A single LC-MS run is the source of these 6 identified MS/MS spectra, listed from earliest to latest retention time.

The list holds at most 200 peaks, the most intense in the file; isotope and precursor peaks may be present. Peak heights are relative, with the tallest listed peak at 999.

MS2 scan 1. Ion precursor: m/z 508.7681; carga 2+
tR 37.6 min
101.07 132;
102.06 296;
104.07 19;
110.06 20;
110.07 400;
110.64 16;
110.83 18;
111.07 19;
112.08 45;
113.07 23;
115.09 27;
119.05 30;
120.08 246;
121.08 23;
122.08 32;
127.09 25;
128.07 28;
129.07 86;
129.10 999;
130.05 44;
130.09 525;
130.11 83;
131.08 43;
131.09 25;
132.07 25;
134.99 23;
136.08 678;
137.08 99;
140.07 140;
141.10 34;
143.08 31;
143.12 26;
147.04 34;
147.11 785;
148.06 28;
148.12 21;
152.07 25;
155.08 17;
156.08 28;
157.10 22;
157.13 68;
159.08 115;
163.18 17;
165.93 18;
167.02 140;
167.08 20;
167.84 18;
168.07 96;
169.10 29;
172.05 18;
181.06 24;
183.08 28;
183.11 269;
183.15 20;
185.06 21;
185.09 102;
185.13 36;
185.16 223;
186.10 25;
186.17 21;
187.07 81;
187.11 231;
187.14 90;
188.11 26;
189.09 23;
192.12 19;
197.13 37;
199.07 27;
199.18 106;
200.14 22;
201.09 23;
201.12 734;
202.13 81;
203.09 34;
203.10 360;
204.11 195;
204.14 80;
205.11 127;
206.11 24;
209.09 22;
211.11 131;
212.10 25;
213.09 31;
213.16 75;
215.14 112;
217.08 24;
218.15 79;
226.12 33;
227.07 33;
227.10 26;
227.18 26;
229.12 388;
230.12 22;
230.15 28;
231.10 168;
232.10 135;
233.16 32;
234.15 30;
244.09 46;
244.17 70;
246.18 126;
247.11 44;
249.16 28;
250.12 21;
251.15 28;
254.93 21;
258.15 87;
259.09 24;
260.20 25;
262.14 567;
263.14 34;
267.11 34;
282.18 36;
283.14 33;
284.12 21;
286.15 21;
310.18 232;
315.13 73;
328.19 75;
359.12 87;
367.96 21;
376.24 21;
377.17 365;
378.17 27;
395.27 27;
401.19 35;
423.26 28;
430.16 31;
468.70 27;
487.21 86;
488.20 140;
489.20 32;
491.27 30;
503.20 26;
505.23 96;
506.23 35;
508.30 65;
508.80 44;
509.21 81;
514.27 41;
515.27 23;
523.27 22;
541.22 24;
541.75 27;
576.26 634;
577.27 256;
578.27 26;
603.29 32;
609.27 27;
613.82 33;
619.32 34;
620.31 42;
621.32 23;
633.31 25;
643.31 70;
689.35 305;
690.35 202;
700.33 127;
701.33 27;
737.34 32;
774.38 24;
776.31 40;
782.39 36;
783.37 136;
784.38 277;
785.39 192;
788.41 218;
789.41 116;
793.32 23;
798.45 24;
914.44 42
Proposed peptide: EVVIAQN(+0.98)DK (99%)
Formula: C43H73N11O17 | Calculated monoisotopic mass: 1015.5186 Da | Mass error: +3.0 ppm | From protein: Protein transport protein Sec31A (SEC31A, O94979) | Organism: Homo sapiens
Matched peaks: 101.07 is immonium Q, 102.06 is a1, 129.10 is y1-18, 130.09 is y1-17, 130.11 is y1-18 M+1, 131.09 is y1-17 M+1, 147.11 is y1, 148.12 is y1 M+1, 157.13 is int. IA-28, 185.13 is int. IA, 185.16 is int. VI-28, 186.17 is int. VI-28 M+1, 201.12 is a2, 202.13 is a2 M+1, 211.11 is b2-18, 213.16 is int. VI, 229.12 is b2, 230.12 is b2 M+1, 244.09 is int. QN(+0.98), 262.14 is y2, 263.14 is y2 M+1, 310.18 is b3-18, 315.13 is int. AQN(+0.98), 328.19 is b3, 359.12 is int. QN(+0.98)D, 377.17 is y3, 378.17 is y3 M+1, 423.26 is b4-18, 430.16 is int. AQN(+0.98)D, 487.21 is y4-18, 488.20 is y4-17, 505.23 is y4, 506.23 is y4 M+1, 576.26 is y5, 577.27 is y5 M+1, 578.27 is y5 M+2, 689.35 is y6, 690.35 is y6 M+1, 788.41 is y7, 789.41 is y7 M+1

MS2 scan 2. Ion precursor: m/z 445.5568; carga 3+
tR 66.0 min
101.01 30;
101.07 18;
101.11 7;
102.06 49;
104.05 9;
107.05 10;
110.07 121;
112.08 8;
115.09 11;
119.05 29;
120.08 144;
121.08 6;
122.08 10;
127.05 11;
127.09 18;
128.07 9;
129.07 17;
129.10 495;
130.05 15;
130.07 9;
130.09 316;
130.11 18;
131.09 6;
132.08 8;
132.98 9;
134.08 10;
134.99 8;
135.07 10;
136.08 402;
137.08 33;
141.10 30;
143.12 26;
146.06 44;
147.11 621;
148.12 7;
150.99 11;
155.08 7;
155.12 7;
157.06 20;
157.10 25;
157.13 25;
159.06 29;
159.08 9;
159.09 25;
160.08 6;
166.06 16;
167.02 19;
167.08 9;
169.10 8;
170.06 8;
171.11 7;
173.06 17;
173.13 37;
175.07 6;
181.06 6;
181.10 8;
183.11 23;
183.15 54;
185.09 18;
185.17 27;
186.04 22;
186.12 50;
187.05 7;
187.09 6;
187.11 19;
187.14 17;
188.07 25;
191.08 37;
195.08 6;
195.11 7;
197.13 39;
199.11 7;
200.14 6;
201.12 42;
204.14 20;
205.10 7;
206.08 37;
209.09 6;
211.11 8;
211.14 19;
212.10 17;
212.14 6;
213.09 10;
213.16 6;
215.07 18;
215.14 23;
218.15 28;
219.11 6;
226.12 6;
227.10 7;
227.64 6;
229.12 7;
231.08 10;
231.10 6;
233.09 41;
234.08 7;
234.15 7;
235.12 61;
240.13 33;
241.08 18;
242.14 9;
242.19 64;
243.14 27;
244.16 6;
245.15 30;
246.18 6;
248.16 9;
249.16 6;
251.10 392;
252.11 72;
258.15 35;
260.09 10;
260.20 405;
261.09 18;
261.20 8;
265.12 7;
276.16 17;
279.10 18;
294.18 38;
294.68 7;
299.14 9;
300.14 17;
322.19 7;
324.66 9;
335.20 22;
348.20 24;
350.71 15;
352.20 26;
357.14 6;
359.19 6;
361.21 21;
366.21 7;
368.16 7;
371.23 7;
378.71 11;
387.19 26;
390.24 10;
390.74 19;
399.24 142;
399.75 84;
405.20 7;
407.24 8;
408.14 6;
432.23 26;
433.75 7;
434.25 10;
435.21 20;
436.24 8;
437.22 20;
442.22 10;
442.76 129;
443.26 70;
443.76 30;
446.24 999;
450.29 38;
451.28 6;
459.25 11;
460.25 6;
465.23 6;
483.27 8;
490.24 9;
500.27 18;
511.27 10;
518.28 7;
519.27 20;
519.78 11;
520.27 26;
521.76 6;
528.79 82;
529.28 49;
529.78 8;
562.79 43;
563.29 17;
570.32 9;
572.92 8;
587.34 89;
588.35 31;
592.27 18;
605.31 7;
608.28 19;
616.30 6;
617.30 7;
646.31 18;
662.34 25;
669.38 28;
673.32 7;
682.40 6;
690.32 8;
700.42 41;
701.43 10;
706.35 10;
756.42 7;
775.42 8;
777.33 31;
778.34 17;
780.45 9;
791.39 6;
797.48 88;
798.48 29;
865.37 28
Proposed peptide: DYGN(+0.98)SPLHRFK (99%)
Formula: C60H87N17O18 | Calculated monoisotopic mass: 1333.6415 Da | Mass error: +5.3 ppm | From protein: Polypyrimidine tract-binding protein 1 (PTBP1, P26599) | Organism: Homo sapiens
Matched peaks: 101.11 is immonium K, 110.07 is immonium H, 120.08 is immonium F, 121.08 is immonium F M+1, 129.10 is y1-18, 130.09 is y1-17, 131.09 is y1-17 M+1, 136.08 is immonium Y, 137.08 is immonium Y M+1, 147.11 is y1, 148.12 is y1 M+1, 157.10 is int. SP-28, 167.08 is int. SP-18, 173.06 is int. GN(+0.98), 183.15 is int. PL-28, 185.09 is int. SP, 211.14 is int. PL, 251.10 is a2, 252.11 is a2 M+1, 260.09 is int. GN(+0.98)S, 261.09 is b2-18, 279.10 is b2, 294.18 is y2, 348.20 is int. PLH, 350.71 is y5^2, 357.14 is int. GN(+0.98)SP, 390.74 is y6-17^2, 399.24 is y6^2, 399.75 is y6^2 M+1, 433.75 is y7-18^2, 434.25 is y7-17^2, 442.76 is y7^2, 443.26 is y7^2 M+1, 443.76 is y7^2 M+2, 450.29 is y3, 500.27 is y8^2, 519.78 is y9-18^2, 520.27 is y9-17^2, 528.79 is y9^2, 529.28 is y9^2 M+1, 529.78 is y9^2 M+2, 570.32 is y4-17, 587.34 is y4, 588.35 is y4 M+1, 700.42 is y5, 701.43 is y5 M+1, 780.45 is y6-17, 797.48 is y6, 798.48 is y6 M+1

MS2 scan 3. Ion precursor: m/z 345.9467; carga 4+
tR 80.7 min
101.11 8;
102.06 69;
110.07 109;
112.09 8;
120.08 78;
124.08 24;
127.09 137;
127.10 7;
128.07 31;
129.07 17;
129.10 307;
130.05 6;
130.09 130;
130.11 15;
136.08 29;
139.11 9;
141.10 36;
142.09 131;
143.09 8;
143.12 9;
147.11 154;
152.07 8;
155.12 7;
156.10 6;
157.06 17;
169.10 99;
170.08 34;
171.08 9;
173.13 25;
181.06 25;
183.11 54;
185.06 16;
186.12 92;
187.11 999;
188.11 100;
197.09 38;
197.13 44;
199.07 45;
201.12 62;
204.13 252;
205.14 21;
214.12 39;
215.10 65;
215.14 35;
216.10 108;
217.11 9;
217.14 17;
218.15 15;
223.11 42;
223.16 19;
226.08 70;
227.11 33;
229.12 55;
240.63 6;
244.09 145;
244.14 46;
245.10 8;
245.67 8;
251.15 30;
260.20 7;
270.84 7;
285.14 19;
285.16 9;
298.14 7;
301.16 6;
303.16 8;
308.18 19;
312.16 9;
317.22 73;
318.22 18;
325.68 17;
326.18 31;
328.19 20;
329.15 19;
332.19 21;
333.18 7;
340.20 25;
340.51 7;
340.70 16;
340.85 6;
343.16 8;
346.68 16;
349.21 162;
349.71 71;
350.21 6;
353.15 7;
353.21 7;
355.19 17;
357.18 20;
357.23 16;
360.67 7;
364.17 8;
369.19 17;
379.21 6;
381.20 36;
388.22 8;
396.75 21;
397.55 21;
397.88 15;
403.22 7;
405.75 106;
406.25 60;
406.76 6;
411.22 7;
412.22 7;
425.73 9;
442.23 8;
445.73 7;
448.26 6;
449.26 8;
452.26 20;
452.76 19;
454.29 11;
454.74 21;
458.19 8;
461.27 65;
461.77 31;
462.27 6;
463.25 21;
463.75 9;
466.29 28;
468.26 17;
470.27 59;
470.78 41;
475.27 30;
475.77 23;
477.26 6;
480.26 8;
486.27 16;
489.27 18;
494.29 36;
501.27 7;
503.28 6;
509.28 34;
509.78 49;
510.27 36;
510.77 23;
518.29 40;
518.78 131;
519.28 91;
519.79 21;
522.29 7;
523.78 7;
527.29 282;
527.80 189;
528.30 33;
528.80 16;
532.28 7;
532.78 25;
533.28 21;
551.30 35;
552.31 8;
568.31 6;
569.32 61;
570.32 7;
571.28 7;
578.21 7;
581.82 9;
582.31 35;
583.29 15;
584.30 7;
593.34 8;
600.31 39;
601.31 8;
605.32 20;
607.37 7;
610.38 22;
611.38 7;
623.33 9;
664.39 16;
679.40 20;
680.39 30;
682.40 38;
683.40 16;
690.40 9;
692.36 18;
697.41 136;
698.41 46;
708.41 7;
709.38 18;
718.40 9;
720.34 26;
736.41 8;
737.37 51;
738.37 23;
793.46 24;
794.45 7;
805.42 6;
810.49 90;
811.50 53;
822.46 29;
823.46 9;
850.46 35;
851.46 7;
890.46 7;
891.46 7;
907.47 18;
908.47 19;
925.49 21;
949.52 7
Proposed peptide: IDVNEISRHLGK (99%)
Formula: C59H101N19O19 | Calculated monoisotopic mass: 1379.7521 Da | Mass error: +4.0 ppm | From protein: AarF domain-containing protein kinase 1 (ADCK1, Q86TW2) | Organism: Homo sapiens
Matched peaks: 101.11 is immonium K, 102.06 is immonium E, 110.07 is immonium H, 112.09 is immonium R-17, 129.10 is y1-18, 130.09 is y1-17, 130.11 is y1-18 M+1, 147.11 is y1, 186.12 is y2-18, 187.11 is y2-17, 188.11 is y2-17 M+1, 201.12 is a2, 204.13 is y2, 205.14 is y2 M+1, 214.12 is int. VN, 215.10 is int. DV, 216.10 is int. NE-28, 223.16 is int. HL-28, 226.08 is int. NE-18, 229.12 is b2, 244.09 is int. NE, 244.14 is int. SR, 245.10 is int. NE M+1, 251.15 is int. HL, 270.84 is y7^3, 317.22 is y3, 318.22 is y3 M+1, 328.19 is b3, 329.15 is int. DVN, 340.20 is y6-18^2, 340.70 is y6-18^2 M+1, 343.16 is int. VNE, 349.21 is y6^2, 349.71 is y6^2 M+1, 350.21 is y6^2 M+2, 357.18 is int. NEI, 357.23 is int. ISR, 381.20 is int. SRH, 396.75 is y7-18^2, 405.75 is y7^2, 406.25 is y7^2 M+1, 406.76 is y7^2 M+2, 442.23 is b4, 458.19 is int. DVNE, 461.27 is y8-18^2, 461.77 is y8-18^2 M+1, 462.27 is y8-18^2 M+2, 470.27 is y8^2, 470.78 is y8^2 M+1, 486.27 is int. EISR, 494.29 is int. ISRH, 518.29 is y9-18^2, 518.78 is y9-17^2, 519.28 is y9-17^2 M+1, 519.79 is y9-17^2 M+2, 523.78 is b9-18^2, 527.29 is y9^2, 527.80 is y9^2 M+1, 528.30 is y9^2 M+2, 528.80 is y9^2 M+3, 532.78 is b9^2, 533.28 is b9^2 M+1, 568.31 is y10-17^2, 571.28 is b5, 610.38 is y5, 611.38 is y5 M+1, 679.40 is y6-18, 680.39 is y6-17, 697.41 is y6, 698.41 is y6 M+1, 810.49 is y7, 811.50 is y7 M+1

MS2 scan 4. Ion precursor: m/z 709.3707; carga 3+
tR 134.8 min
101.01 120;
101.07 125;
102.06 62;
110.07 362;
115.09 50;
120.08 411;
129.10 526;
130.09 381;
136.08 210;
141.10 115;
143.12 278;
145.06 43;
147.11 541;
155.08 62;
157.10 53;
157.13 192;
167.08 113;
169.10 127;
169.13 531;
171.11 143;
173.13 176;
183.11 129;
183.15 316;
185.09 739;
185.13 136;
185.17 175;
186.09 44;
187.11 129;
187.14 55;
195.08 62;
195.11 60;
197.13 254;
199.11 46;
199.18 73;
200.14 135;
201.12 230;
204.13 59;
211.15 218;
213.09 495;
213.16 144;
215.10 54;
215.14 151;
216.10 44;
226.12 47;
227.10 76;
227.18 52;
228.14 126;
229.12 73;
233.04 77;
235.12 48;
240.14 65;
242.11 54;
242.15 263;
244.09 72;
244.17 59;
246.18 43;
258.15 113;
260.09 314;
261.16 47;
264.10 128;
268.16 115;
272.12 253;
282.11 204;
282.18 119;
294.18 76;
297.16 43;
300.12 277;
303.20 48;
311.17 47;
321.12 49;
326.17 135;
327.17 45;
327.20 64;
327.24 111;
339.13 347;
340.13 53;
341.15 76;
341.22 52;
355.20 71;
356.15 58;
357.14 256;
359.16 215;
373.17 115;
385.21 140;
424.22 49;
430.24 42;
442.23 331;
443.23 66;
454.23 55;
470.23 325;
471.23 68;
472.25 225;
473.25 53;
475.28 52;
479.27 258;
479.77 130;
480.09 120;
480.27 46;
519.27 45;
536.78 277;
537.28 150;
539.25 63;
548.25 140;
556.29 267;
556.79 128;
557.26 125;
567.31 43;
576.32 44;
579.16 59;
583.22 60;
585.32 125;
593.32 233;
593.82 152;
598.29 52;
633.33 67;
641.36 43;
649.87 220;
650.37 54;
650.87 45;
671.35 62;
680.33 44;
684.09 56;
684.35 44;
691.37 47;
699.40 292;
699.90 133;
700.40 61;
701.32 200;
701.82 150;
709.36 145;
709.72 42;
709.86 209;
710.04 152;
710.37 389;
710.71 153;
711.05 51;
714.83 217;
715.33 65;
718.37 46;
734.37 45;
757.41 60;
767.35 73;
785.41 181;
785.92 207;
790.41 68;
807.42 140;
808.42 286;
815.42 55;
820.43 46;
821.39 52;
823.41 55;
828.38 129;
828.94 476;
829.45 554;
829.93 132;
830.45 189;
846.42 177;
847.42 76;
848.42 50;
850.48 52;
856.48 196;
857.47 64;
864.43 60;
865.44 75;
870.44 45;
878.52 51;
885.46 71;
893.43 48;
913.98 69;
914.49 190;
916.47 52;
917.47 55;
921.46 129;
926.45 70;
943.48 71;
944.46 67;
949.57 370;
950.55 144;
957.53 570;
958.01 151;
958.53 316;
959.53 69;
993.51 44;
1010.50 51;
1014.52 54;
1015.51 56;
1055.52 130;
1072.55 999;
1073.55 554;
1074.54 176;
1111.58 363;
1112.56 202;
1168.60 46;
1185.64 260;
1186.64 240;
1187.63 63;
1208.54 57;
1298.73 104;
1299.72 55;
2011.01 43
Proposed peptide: DPSGLSGDVLIN(+0.98)GAPRPANFK (98%)
Formula: C93H148N26O31 | Calculated monoisotopic mass: 2125.0804 Da | Mass error: +4.6 ppm | From protein: Broad substrate specificity ATP-binding cassette transporter ABCG2 (ABCG2, Q9UNQ0) | Organism: Homo sapiens
Matched peaks: 120.08 is immonium F, 129.10 is y1-18, 130.09 is y1-17, 141.10 is int. AP-28, 143.12 is int. GL-28, 145.06 is int. SG, 147.11 is y1, 169.10 is int. AP, 171.11 is int. GL, 173.13 is int. LS-28, 183.11 is int. LS-18, 185.09 is a2, 185.17 is int. VL-28, 187.11 is int. DV-28, 195.08 is b2-18, 199.18 is int. LI-28, 201.12 is int. LS, 213.09 is b2, 213.16 is int. VL, 215.10 is int. DV, 226.12 is int. GAP, 227.18 is int. LI, 229.12 is int. IN(+0.98), 240.14 is y4^2, 242.11 is int. PSG, 244.09 is int. N(+0.98)GA, 258.15 is int. SGL, 260.09 is int. SGD, 272.12 is a3, 282.11 is b3-18, 294.18 is y2, 300.12 is b3, 339.13 is b4-18, 340.13 is b4-18 M+1, 341.15 is int. N(+0.98)GAP, 355.20 is int. PSGL, 357.14 is b4, 359.16 is int. SGDV, 373.17 is int. LSGD, 385.21 is int. GDVL, 442.23 is a5, 443.23 is a5 M+1, 470.23 is b5, 471.23 is b5 M+1, 479.27 is y4, 480.27 is y4 M+1, 536.78 is y10^2, 537.28 is y10^2 M+1, 539.25 is b6-18, 557.26 is b6, 576.32 is y5, 593.32 is y11^2, 593.82 is y11^2 M+1, 641.36 is y12-17^2, 649.87 is y12^2, 699.40 is y13^2, 785.41 is y15^2, 815.42 is b17-18^2, 820.43 is y16-17^2, 828.38 is b9, 828.94 is y16^2, 829.45 is y7, 830.45 is y7 M+1, 885.46 is y17^2, 913.98 is y18^2, 957.53 is y9, 958.53 is y9 M+1, 1055.52 is y10-17, 1072.55 is y10, 1073.55 is y10 M+1, 1168.60 is y11-17, 1185.64 is y11, 1186.64 is y11 M+1, 1187.63 is y11 M+2, 1298.73 is y12, 1299.72 is y12 M+1

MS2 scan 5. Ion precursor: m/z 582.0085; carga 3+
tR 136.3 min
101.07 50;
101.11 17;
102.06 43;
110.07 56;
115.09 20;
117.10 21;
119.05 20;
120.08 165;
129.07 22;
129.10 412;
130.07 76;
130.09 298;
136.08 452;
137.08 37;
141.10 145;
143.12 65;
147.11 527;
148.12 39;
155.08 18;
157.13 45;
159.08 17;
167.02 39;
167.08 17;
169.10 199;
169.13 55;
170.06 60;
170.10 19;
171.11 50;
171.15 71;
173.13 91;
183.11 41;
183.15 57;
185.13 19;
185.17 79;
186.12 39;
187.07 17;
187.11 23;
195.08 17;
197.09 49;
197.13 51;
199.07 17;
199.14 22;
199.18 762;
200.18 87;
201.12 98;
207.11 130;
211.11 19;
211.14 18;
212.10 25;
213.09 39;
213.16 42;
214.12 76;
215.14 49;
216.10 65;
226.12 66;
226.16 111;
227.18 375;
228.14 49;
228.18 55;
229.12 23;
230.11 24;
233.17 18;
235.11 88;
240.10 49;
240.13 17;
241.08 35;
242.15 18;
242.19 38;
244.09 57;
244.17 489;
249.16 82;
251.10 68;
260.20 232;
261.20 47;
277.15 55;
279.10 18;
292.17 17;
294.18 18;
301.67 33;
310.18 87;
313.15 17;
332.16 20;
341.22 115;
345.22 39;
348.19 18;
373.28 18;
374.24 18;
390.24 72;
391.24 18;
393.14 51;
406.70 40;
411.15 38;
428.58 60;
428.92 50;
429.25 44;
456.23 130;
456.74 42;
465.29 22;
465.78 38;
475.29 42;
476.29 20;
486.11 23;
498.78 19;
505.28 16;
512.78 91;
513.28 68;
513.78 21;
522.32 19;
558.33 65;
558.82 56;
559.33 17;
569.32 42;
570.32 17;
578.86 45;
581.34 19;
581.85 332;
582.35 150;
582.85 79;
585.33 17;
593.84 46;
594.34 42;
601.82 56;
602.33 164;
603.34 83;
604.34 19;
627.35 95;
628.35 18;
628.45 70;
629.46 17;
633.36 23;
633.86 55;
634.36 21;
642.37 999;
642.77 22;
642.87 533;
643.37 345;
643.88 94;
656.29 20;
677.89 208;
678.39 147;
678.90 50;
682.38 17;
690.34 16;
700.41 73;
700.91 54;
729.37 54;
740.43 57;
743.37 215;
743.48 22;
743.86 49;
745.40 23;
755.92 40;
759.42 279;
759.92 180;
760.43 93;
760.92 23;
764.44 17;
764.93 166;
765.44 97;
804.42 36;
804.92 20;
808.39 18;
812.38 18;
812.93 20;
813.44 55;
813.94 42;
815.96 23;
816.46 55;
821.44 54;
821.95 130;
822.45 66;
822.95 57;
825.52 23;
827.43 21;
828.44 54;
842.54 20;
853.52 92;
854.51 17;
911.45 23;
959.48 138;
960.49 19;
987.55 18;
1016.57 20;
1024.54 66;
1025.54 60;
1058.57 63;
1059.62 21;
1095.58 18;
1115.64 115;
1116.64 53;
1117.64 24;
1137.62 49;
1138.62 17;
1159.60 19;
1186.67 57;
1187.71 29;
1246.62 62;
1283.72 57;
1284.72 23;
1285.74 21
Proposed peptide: ILYAPAGSEVDRVILK (99%)
Formula: C80H134N20O23 | Calculated monoisotopic mass: 1742.9931 Da | Mass error: +6.1 ppm | From protein: ATP-binding cassette sub-family A member 2 (ABCA2, Q9BZC7) | Organism: Homo sapiens
Matched peaks: 101.07 is int. AG-28, 101.11 is immonium K, 102.06 is immonium E, 129.07 is int. AG, 129.10 is y1-18, 130.09 is y1-17, 136.08 is immonium Y, 137.08 is immonium Y M+1, 141.10 is int. AP-28, 147.11 is y1, 148.12 is y1 M+1, 169.10 is int. AP, 170.10 is int. AP M+1, 185.17 is int. VI-28, 199.18 is a2, 200.18 is a2 M+1, 201.12 is int. EV-28, 207.11 is int. YA-28, 211.11 is int. EV-18, 213.16 is int. VI, 216.10 is int. AGS, 226.12 is int. PAG, 227.18 is b2, 228.18 is b2 M+1, 229.12 is int. EV, 235.11 is int. YA, 240.13 is int. APA, 242.19 is y2-18, 249.16 is int. LY-28, 260.20 is y2, 261.20 is y2 M+1, 277.15 is int. LY, 313.15 is int. PAGS, 332.16 is int. YAP, 348.19 is int. LYA, 373.28 is y3, 390.24 is b3, 391.24 is b3 M+1, 558.33 is b5, 559.33 is b5 M+1, 585.33 is y11-17^2, 593.84 is y11^2, 594.34 is y11^2 M+1, 628.45 is y5, 633.86 is y12-17^2, 634.36 is y12-17^2 M+1, 642.37 is y12^2, 642.87 is y12^2 M+1, 643.37 is y12^2 M+2, 643.88 is y12^2 M+3, 677.89 is y13^2, 678.39 is y13^2 M+1, 678.90 is y13^2 M+2, 743.48 is y6, 759.42 is y14^2, 759.92 is y14^2 M+1, 760.43 is y14^2 M+2, 815.96 is y15^2, 825.52 is y7-17, 842.54 is y7, 1115.64 is y10, 1116.64 is y10 M+1, 1186.67 is y11

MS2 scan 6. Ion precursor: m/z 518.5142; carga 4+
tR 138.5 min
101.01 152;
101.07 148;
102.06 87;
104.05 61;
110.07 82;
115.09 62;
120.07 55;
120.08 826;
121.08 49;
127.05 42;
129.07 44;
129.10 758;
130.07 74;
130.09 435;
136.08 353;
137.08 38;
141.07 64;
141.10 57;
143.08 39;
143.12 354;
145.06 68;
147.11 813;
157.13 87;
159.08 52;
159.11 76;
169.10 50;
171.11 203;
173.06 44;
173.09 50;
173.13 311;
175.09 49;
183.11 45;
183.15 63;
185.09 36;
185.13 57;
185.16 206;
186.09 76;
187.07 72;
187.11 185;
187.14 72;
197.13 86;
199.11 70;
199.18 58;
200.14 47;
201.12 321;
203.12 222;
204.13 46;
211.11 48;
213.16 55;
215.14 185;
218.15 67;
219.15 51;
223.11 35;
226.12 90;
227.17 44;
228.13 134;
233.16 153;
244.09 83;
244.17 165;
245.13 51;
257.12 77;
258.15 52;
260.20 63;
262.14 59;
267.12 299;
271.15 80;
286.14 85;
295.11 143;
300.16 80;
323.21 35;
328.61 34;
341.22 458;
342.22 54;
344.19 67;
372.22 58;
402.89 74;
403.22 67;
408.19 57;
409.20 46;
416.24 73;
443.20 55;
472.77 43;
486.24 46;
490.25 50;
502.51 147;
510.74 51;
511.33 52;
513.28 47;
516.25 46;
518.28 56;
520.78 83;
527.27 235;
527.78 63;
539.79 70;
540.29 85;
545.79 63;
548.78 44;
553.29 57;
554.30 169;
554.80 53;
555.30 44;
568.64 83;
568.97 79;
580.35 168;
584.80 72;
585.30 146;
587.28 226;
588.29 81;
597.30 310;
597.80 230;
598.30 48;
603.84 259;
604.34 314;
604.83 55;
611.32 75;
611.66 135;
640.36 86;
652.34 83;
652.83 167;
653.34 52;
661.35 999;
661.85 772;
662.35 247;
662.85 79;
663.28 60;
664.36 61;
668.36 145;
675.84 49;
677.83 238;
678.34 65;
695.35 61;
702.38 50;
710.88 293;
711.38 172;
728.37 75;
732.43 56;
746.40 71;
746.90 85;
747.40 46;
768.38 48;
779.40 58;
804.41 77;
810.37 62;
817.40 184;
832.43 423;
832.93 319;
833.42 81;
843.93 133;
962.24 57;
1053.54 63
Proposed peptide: M(+15.99)FLGDAVDVFETRRAEAK (99%)
Formula: C90H143N25O29S | Calculated monoisotopic mass: 2070.0204 Da | Mass error: +3.5 ppm | From protein: Nucleoporin p58/p45 (NUP58, Q9BVL2) | Organism: Homo sapiens
Matched peaks: 102.06 is immonium E, 104.05 is immonium M, 120.08 is immonium F, 121.08 is immonium F M+1, 129.10 is y1-18, 130.09 is y1-17, 147.11 is y1, 200.14 is y2-18, 201.12 is y2-17, 218.15 is y2, 244.09 is int. GDA, 267.12 is a2, 286.14 is int. LGD, 295.11 is b2, 344.19 is b3-64, 402.89 is y10^3, 403.22 is y10^3 M+1, 408.19 is b3, 416.24 is y7^2, 502.51 is precursor-64^4, 516.25 is b5-64, 545.79 is y9-17^2, 554.30 is y9^2, 554.80 is y9^2 M+1, 555.30 is y9^2 M+2, 587.28 is b6-64, 652.34 is y11-18^2, 652.83 is y11-17^2, 661.35 is y11^2, 661.85 is y11^2 M+1, 662.35 is y11^2 M+2, 662.85 is y11^2 M+3, 702.38 is y12-17^2, 710.88 is y12^2, 746.40 is y13^2, 746.90 is y13^2 M+1, 747.40 is y13^2 M+2, 832.43 is y15^2, 832.93 is y15^2 M+1, 833.42 is y15^2 M+2

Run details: This one is from Homo sapiens. Conditions of this sample: method: Q Exactive, LC-MS/MS. The digestion used trypsin. Peptide fragmentation: HCD.